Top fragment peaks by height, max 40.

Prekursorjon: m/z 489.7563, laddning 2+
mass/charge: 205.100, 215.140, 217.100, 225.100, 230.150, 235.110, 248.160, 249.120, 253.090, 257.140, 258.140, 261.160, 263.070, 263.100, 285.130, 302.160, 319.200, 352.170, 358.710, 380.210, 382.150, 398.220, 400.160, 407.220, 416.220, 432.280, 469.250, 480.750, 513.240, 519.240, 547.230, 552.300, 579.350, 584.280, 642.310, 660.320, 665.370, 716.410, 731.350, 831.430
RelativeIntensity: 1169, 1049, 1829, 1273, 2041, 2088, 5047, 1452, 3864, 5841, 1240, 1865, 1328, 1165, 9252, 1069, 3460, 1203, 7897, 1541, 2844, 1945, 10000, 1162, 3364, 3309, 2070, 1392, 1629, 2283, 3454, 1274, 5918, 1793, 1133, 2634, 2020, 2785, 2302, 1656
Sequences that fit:
  FDHFLATK (confidence 0.99)
Modifications: none; Formula: C47H67N11O12; Theoretical neutral mass: 977.4971 Da; Share of listed intensity explained: 61%; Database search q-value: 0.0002; Observed mass: 977.498 Da; Residues the ladder does not order: T7-K8
Fragment matches:
230.150  y2-H2O
235.110  a2
248.160  y2
261.160  internal-FL
263.100  b2
319.200  y3
358.710  y6++
382.150  b3-H2O
398.220  internal-HFL
400.160  b3
407.220  y7-H2O++
416.220  y7++
432.280  y4
480.750  precursor-H2O++
547.230  b4
579.350  y5
642.310  b5-H2O
660.320  b5
716.410  y6
731.350  b6
831.430  y7

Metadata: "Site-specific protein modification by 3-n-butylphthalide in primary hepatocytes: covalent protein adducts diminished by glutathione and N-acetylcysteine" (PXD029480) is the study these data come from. The sample was obtained from Rattus norvegicus. Proteolysis: trypsin. MS/MS acquired on Q Exactive HF-X.